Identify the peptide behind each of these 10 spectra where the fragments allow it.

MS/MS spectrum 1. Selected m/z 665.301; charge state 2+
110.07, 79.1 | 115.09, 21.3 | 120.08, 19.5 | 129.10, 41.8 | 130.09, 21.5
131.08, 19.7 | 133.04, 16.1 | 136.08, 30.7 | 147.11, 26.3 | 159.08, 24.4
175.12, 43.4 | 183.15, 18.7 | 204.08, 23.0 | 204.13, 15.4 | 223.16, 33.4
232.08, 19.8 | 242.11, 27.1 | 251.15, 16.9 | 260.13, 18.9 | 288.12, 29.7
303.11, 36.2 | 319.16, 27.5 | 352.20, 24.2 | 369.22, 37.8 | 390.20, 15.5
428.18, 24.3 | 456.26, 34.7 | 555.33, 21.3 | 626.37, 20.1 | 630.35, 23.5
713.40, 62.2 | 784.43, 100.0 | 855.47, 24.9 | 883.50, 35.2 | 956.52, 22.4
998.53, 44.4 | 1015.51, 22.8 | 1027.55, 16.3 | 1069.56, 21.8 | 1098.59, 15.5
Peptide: AAGGNMQFYAN[+0.9840]GK (confidence 0.65)
Peak assignments:
110.07, 79.1 ? | 115.09, 21.3 a2 | 120.08, 19.5 immonium F | 129.10, 41.8 y1-H2O | 130.09, 21.5 y1-NH3
131.08, 19.7 ? | 133.04, 16.1 ? | 136.08, 30.7 immonium Y | 147.11, 26.3 y1 | 159.08, 24.4 ?
175.12, 43.4 ? | 183.15, 18.7 ? | 204.08, 23.0 ? | 204.13, 15.4 y2 | 223.16, 33.4 ?
232.08, 19.8 ? | 242.11, 27.1 ? | 251.15, 16.9 ? | 260.13, 18.9 ? | 288.12, 29.7 ?
303.11, 36.2 ? | 319.16, 27.5 y3 | 352.20, 24.2 ? | 369.22, 37.8 ? | 390.20, 15.5 y4
428.18, 24.3 ? | 456.26, 34.7 ? | 555.33, 21.3 ? | 626.37, 20.1 ? | 630.35, 23.5 ?
713.40, 62.2 ? | 784.43, 100.0 ? | 855.47, 24.9 ? | 883.50, 35.2 ? | 956.52, 22.4 ?
998.53, 44.4 ? | 1015.51, 22.8 ? | 1027.55, 16.3 ? | 1069.56, 21.8 ? | 1098.59, 15.5 ?

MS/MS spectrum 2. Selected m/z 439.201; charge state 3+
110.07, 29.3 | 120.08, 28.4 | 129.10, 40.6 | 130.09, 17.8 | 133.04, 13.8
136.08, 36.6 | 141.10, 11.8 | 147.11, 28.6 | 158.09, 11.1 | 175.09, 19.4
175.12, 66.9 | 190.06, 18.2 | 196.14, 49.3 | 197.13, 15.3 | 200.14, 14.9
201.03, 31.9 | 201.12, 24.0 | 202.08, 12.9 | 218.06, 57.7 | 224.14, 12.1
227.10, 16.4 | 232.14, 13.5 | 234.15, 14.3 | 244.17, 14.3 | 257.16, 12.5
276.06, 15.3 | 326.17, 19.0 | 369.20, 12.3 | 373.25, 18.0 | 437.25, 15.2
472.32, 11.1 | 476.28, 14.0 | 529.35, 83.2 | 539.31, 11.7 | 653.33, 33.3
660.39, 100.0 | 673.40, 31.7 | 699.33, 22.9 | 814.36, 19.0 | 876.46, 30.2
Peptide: IC[+57.0215]DLDC[+57.0215]GLHGR (confidence 0.99)
Peak assignments:
110.07, 29.3 immonium H | 120.08, 28.4 ? | 129.10, 40.6 ? | 130.09, 17.8 ? | 133.04, 13.8 immonium C(cam)
136.08, 36.6 ? | 141.10, 11.8 ? | 147.11, 28.6 ? | 158.09, 11.1 y1-NH3 | 175.09, 19.4 ?
175.12, 66.9 y1 | 190.06, 18.2 ? | 196.14, 49.3 ? | 197.13, 15.3 ? | 200.14, 14.9 ?
201.03, 31.9 ? | 201.12, 24.0 ? | 202.08, 12.9 ? | 218.06, 57.7 ? | 224.14, 12.1 ?
227.10, 16.4 ? | 232.14, 13.5 y2 | 234.15, 14.3 ? | 244.17, 14.3 ? | 257.16, 12.5 ?
276.06, 15.3 ? | 326.17, 19.0 ? | 369.20, 12.3 y3 | 373.25, 18.0 ? | 437.25, 15.2 ?
472.32, 11.1 ? | 476.28, 14.0 ? | 529.35, 83.2 ? | 539.31, 11.7 y5 | 653.33, 33.3 ?
660.39, 100.0 ? | 673.40, 31.7 ? | 699.33, 22.9 y6 | 814.36, 19.0 y7 | 876.46, 30.2 ?

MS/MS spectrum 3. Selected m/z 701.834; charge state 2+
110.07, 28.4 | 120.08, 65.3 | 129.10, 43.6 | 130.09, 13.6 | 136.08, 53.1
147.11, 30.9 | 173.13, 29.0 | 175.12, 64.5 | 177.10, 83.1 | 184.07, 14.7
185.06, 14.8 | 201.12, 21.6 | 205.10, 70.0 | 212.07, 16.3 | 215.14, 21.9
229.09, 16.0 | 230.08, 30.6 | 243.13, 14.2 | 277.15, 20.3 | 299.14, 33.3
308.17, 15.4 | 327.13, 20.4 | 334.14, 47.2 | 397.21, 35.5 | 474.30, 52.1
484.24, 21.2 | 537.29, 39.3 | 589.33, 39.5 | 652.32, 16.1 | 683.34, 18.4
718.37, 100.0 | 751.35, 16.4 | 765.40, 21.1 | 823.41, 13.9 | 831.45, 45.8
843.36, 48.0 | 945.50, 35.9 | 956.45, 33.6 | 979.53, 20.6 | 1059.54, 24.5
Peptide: NNN[+0.9840]NNIEDSLVR (confidence 0.35) or NN[+0.9840]NNNIEDSLVR (confidence 0.30) or N[+0.9840]NNNNIEDSLVR (confidence 0.25)
Localization is not certain.
Peak assignments, taking the likeliest candidate:
110.07, 28.4 ? | 120.08, 65.3 ? | 129.10, 43.6 ? | 130.09, 13.6 ? | 136.08, 53.1 ?
147.11, 30.9 ? | 173.13, 29.0 ? | 175.12, 64.5 y1 | 177.10, 83.1 ? | 184.07, 14.7 ?
185.06, 14.8 ? | 201.12, 21.6 ? | 205.10, 70.0 ? | 212.07, 16.3 b2-NH3 | 215.14, 21.9 ?
229.09, 16.0 b2 | 230.08, 30.6 ? | 243.13, 14.2 ? | 277.15, 20.3 ? | 299.14, 33.3 ?
308.17, 15.4 ? | 327.13, 20.4 ? | 334.14, 47.2 ? | 397.21, 35.5 ? | 474.30, 52.1 y4
484.24, 21.2 ? | 537.29, 39.3 ? | 589.33, 39.5 y5 | 652.32, 16.1 ? | 683.34, 18.4 ?
718.37, 100.0 y6 | 751.35, 16.4 ? | 765.40, 21.1 ? | 823.41, 13.9 ? | 831.45, 45.8 y7
843.36, 48.0 ? | 945.50, 35.9 y8 | 956.45, 33.6 ? | 979.53, 20.6 ? | 1059.54, 24.5 y9

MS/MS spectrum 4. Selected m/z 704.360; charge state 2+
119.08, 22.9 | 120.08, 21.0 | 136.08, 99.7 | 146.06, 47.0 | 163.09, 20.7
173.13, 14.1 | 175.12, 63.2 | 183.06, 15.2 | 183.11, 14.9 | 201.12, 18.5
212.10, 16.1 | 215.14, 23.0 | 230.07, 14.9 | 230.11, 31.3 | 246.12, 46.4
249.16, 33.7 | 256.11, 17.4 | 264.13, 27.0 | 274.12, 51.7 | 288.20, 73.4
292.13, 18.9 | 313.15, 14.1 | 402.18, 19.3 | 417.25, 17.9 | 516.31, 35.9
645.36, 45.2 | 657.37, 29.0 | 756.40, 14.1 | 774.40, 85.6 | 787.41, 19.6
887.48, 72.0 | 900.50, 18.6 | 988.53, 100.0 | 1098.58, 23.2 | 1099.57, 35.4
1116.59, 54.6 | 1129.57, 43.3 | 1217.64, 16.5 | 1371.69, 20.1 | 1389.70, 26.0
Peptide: W[+3.9949]TQTLEEVELR (confidence 0.90)
Peak assignments:
119.08, 22.9 ? | 120.08, 21.0 ? | 136.08, 99.7 ? | 146.06, 47.0 ? | 163.09, 20.7 a1
173.13, 14.1 ? | 175.12, 63.2 y1 | 183.06, 15.2 ? | 183.11, 14.9 ? | 201.12, 18.5 ?
212.10, 16.1 TQ-H2O internal | 215.14, 23.0 TL internal | 230.07, 14.9 ? | 230.11, 31.3 TQ internal | 246.12, 46.4 ?
249.16, 33.7 ? | 256.11, 17.4 ? | 264.13, 27.0 a2 | 274.12, 51.7 b2-H2O | 288.20, 73.4 y2
292.13, 18.9 b2 | 313.15, 14.1 ? | 402.18, 19.3 b3-H2O | 417.25, 17.9 y3 | 516.31, 35.9 y4
645.36, 45.2 y5 | 657.37, 29.0 ? | 756.40, 14.1 y6-H2O | 774.40, 85.6 y6 | 787.41, 19.6 ?
887.48, 72.0 y7 | 900.50, 18.6 ? | 988.53, 100.0 y8 | 1098.58, 23.2 y9-H2O | 1099.57, 35.4 y9-NH3
1116.59, 54.6 y9 | 1129.57, 43.3 ? | 1217.64, 16.5 y10 | 1371.69, 20.1 ? | 1389.70, 26.0 ?

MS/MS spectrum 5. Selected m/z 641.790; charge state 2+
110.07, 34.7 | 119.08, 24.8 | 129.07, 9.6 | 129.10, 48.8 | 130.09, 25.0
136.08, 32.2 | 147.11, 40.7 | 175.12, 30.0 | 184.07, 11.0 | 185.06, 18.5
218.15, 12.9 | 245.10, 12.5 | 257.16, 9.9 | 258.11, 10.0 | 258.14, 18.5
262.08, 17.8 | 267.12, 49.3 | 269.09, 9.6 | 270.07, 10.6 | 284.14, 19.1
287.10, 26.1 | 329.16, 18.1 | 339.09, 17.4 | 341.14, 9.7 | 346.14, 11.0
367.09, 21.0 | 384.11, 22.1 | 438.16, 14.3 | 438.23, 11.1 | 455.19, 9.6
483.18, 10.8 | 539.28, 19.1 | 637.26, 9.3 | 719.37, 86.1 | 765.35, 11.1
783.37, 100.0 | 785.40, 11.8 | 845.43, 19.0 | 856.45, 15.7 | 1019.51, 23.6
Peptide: NN[+0.9840]GNVPM[+15.9949]TYQK (confidence 0.95)
Peak assignments:
110.07, 34.7 ? | 119.08, 24.8 ? | 129.07, 9.6 ? | 129.10, 48.8 y1-H2O | 130.09, 25.0 y1-NH3
136.08, 32.2 immonium Y | 147.11, 40.7 y1 | 175.12, 30.0 ? | 184.07, 11.0 ? | 185.06, 18.5 ?
218.15, 12.9 ? | 245.10, 12.5 ? | 257.16, 9.9 y2-H2O | 258.11, 10.0 ? | 258.14, 18.5 y2-NH3
262.08, 17.8 ? | 267.12, 49.3 ? | 269.09, 9.6 b3-H2O | 270.07, 10.6 b3-NH3 | 284.14, 19.1 ?
287.10, 26.1 b3 | 329.16, 18.1 ? | 339.09, 17.4 ? | 341.14, 9.7 ? | 346.14, 11.0 PM[+15.9949]T internal
367.09, 21.0 ? | 384.11, 22.1 b4-NH3 | 438.16, 14.3 ? | 438.23, 11.1 y3 | 455.19, 9.6 ?
483.18, 10.8 b5-NH3 | 539.28, 19.1 y4 | 637.26, 9.3 PM[+15.9949]TYQ internal | 719.37, 86.1 y6-CH4SO | 765.35, 11.1 y6-H2O
783.37, 100.0 y6 | 785.40, 11.8 ? | 845.43, 19.0 ? | 856.45, 15.7 ? | 1019.51, 23.6 ?

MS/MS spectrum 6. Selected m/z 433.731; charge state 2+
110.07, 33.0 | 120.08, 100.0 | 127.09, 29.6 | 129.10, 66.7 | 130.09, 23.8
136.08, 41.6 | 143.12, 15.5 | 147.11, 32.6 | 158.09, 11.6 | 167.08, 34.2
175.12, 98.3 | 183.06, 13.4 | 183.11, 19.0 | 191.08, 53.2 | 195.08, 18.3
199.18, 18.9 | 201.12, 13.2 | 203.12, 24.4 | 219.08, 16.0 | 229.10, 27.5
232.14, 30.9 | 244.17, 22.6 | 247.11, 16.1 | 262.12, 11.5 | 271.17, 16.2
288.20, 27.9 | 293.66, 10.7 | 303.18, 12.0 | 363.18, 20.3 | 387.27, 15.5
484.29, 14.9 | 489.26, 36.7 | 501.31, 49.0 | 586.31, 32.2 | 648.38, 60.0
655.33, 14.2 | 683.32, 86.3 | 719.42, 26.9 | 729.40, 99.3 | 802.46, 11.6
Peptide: M[+15.9949]AFNVLR (confidence 0.99)
Peak assignments:
110.07, 33.0 ? | 120.08, 100.0 immonium F | 127.09, 29.6 ? | 129.10, 66.7 ? | 130.09, 23.8 ?
136.08, 41.6 ? | 143.12, 15.5 ? | 147.11, 32.6 ? | 158.09, 11.6 y1-NH3 | 167.08, 34.2 ?
175.12, 98.3 y1 | 183.06, 13.4 ? | 183.11, 19.0 ? | 191.08, 53.2 a2 | 195.08, 18.3 ?
199.18, 18.9 ? | 201.12, 13.2 ? | 203.12, 24.4 ? | 219.08, 16.0 b2 | 229.10, 27.5 ?
232.14, 30.9 ? | 244.17, 22.6 ? | 247.11, 16.1 ? | 262.12, 11.5 ? | 271.17, 16.2 y2-NH3
288.20, 27.9 y2 | 293.66, 10.7 ? | 303.18, 12.0 ? | 363.18, 20.3 ? | 387.27, 15.5 y3
484.29, 14.9 y4-NH3 | 489.26, 36.7 ? | 501.31, 49.0 y4 | 586.31, 32.2 ? | 648.38, 60.0 y5
655.33, 14.2 ? | 683.32, 86.3 ? | 719.42, 26.9 y6 | 729.40, 99.3 ? | 802.46, 11.6 ?

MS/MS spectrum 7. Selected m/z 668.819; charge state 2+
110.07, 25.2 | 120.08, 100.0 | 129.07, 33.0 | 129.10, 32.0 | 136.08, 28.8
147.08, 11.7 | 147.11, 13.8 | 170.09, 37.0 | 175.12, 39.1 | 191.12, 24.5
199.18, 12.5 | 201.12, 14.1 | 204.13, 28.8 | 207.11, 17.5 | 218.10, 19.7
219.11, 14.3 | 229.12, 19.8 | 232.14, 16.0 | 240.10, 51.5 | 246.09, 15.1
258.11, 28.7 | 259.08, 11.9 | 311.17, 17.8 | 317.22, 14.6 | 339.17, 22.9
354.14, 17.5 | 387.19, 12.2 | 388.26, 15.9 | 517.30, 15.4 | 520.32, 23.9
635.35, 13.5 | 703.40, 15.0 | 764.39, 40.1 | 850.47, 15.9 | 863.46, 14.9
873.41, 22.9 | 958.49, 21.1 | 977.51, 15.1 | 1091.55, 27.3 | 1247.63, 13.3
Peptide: NMNNVEDVVFR (confidence 0.99)
Peak assignments:
110.07, 25.2 ? | 120.08, 100.0 immonium F | 129.07, 33.0 ? | 129.10, 32.0 ? | 136.08, 28.8 ?
147.08, 11.7 ? | 147.11, 13.8 ? | 170.09, 37.0 ? | 175.12, 39.1 y1 | 191.12, 24.5 ?
199.18, 12.5 ? | 201.12, 14.1 ? | 204.13, 28.8 ? | 207.11, 17.5 ? | 218.10, 19.7 a2
219.11, 14.3 ? | 229.12, 19.8 ? | 232.14, 16.0 ? | 240.10, 51.5 ? | 246.09, 15.1 b2
258.11, 28.7 ? | 259.08, 11.9 ? | 311.17, 17.8 ? | 317.22, 14.6 ? | 339.17, 22.9 ?
354.14, 17.5 ? | 387.19, 12.2 ? | 388.26, 15.9 ? | 517.30, 15.4 ? | 520.32, 23.9 y4
635.35, 13.5 y5 | 703.40, 15.0 ? | 764.39, 40.1 y6 | 850.47, 15.9 ? | 863.46, 14.9 y7
873.41, 22.9 ? | 958.49, 21.1 ? | 977.51, 15.1 y8 | 1091.55, 27.3 y9 | 1247.63, 13.3 ?

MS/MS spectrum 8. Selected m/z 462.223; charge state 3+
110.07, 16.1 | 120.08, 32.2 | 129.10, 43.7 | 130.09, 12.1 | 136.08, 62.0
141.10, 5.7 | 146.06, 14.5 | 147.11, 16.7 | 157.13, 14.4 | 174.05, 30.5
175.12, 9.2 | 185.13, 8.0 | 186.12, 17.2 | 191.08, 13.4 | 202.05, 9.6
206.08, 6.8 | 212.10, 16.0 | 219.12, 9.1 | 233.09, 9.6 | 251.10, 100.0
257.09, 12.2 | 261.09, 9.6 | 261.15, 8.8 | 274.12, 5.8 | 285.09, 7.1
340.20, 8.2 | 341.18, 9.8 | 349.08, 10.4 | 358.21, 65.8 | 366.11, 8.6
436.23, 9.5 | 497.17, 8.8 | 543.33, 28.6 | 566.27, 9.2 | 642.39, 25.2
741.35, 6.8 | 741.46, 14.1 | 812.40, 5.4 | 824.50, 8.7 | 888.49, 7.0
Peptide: DYW[+31.9898]M[+15.9949]VVGKPNK (confidence 0.85)
Peak assignments:
110.07, 16.1 ? | 120.08, 32.2 ? | 129.10, 43.7 y1-H2O | 130.09, 12.1 y1-NH3 | 136.08, 62.0 immonium Y
141.10, 5.7 ? | 146.06, 14.5 ? | 147.11, 16.7 y1 | 157.13, 14.4 ? | 174.05, 30.5 ?
175.12, 9.2 ? | 185.13, 8.0 ? | 186.12, 17.2 GK internal | 191.08, 13.4 ? | 202.05, 9.6 ?
206.08, 6.8 ? | 212.10, 16.0 PN internal | 219.12, 9.1 ? | 233.09, 9.6 ? | 251.10, 100.0 a2
257.09, 12.2 ? | 261.09, 9.6 b2-H2O | 261.15, 8.8 y2 | 274.12, 5.8 ? | 285.09, 7.1 ?
340.20, 8.2 y3-H2O | 341.18, 9.8 y3-NH3 | 349.08, 10.4 ? | 358.21, 65.8 y3 | 366.11, 8.6 W[+31.9898]M[+15.9949] internal
436.23, 9.5 ? | 497.17, 8.8 b3 | 543.33, 28.6 y5 | 566.27, 9.2 ? | 642.39, 25.2 y6
741.35, 6.8 ? | 741.46, 14.1 y7 | 812.40, 5.4 ? | 824.50, 8.7 y8-CH4SO | 888.49, 7.0 y8

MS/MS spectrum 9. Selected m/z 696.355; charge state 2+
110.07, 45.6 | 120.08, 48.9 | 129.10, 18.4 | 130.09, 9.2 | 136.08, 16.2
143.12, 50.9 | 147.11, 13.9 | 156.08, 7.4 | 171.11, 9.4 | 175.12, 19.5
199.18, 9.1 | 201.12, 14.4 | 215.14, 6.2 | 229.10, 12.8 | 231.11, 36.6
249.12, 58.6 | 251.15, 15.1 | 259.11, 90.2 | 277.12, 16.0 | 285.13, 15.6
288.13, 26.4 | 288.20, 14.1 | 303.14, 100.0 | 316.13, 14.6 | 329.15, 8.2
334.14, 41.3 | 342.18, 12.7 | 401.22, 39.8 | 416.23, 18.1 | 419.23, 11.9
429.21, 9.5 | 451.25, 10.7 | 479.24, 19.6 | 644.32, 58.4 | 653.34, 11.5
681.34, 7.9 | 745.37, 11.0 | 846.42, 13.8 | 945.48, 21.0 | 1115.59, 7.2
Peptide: EFGIVTTPMLHF (confidence 0.99)
Peak assignments:
110.07, 45.6 immonium H | 120.08, 48.9 immonium F | 129.10, 18.4 ? | 130.09, 9.2 ? | 136.08, 16.2 ?
143.12, 50.9 GI-CO internal | 147.11, 13.9 ? | 156.08, 7.4 ? | 171.11, 9.4 GI internal | 175.12, 19.5 ?
199.18, 9.1 ? | 201.12, 14.4 VT internal | 215.14, 6.2 ? | 229.10, 12.8 PM internal | 231.11, 36.6 ?
249.12, 58.6 a2 | 251.15, 15.1 LH internal | 259.11, 90.2 b2-H2O | 277.12, 16.0 b2 | 285.13, 15.6 y2-H2O
288.13, 26.4 ? | 288.20, 14.1 ? | 303.14, 100.0 y2 | 316.13, 14.6 b3-H2O | 329.15, 8.2 ?
334.14, 41.3 b3 | 342.18, 12.7 PML internal | 401.22, 39.8 ? | 416.23, 18.1 y3 | 419.23, 11.9 ?
429.21, 9.5 b4-H2O | 451.25, 10.7 ? | 479.24, 19.6 PMLH internal | 644.32, 58.4 y5 | 653.34, 11.5 ?
681.34, 7.9 ? | 745.37, 11.0 y6 | 846.42, 13.8 y7 | 945.48, 21.0 y8 | 1115.59, 7.2 y10

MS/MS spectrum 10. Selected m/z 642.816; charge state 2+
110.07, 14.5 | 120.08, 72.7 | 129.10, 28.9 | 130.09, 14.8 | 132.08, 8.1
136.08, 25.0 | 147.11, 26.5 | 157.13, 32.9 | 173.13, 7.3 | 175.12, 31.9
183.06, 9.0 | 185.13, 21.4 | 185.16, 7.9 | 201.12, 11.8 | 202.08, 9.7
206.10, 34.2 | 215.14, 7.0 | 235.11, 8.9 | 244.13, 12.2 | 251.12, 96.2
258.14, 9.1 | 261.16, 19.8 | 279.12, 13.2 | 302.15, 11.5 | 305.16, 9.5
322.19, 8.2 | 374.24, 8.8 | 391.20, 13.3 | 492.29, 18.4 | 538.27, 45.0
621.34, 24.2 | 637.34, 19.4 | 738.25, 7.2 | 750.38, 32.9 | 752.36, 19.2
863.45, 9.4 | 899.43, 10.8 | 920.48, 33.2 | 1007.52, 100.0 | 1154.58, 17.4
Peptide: IASNFDVFD[-18.0106]FK (confidence 0.85)
Peak assignments:
110.07, 14.5 ? | 120.08, 72.7 immonium F | 129.10, 28.9 y1-H2O | 130.09, 14.8 y1-NH3 | 132.08, 8.1 ?
136.08, 25.0 ? | 147.11, 26.5 y1 | 157.13, 32.9 a2 | 173.13, 7.3 ? | 175.12, 31.9 ?
183.06, 9.0 ? | 185.13, 21.4 b2 | 185.16, 7.9 ? | 201.12, 11.8 ? | 202.08, 9.7 ?
206.10, 34.2 ? | 215.14, 7.0 ? | 235.11, 8.9 ? | 244.13, 12.2 ? | 251.12, 96.2 ?
258.14, 9.1 ? | 261.16, 19.8 ? | 279.12, 13.2 ? | 302.15, 11.5 ? | 305.16, 9.5 ?
322.19, 8.2 ? | 374.24, 8.8 ? | 391.20, 13.3 y3 | 492.29, 18.4 ? | 538.27, 45.0 y4
621.34, 24.2 ? | 637.34, 19.4 y5 | 738.25, 7.2 ? | 750.38, 32.9 ? | 752.36, 19.2 y6
863.45, 9.4 ? | 899.43, 10.8 y7 | 920.48, 33.2 ? | 1007.52, 100.0 ? | 1154.58, 17.4 ?

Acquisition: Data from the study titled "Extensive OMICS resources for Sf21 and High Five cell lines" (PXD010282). Species in the dataset: Spodoptera frugiperda and Trichoplusia ni. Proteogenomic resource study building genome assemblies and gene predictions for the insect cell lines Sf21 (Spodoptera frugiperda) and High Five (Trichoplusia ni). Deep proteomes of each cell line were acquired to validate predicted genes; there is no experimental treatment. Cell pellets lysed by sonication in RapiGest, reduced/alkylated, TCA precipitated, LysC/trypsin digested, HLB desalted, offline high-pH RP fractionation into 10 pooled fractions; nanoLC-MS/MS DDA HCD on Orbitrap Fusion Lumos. Digestion of the proteins employed trypsin. These are deconvoluted peaks, so an ion of higher charge, the precursor included, can appear at its 1+ m/z.